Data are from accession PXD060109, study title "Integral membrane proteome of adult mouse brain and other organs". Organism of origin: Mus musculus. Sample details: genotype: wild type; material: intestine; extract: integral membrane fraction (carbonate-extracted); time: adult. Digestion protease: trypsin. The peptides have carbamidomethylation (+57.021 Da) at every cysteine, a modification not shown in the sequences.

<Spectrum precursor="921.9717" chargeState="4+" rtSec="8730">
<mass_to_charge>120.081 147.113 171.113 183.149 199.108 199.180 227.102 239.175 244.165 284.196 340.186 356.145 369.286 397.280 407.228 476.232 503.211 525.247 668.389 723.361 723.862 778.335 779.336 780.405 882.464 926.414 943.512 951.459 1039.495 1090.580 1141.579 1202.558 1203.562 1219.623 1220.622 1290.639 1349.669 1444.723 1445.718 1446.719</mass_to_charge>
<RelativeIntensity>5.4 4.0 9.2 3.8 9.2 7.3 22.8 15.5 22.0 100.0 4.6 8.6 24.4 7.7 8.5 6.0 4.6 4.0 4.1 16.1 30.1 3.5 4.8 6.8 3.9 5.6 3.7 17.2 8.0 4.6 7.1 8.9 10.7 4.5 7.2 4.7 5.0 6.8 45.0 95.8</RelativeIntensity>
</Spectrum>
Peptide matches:
1) LPPEIANFMQLVELDVSRNDIPEIPESIAFCK [low]
Observed mass: 3683.858 Da
Ion assignments: [(120.081, "Imm-F"), (147.113, "y1"), (183.149, "a2"), (476.232, "y8²⁺"), (525.247, "y4"), (882.464, "b8"), (951.459, "y8"), (1141.579, "b10"), (1290.639, "y11")]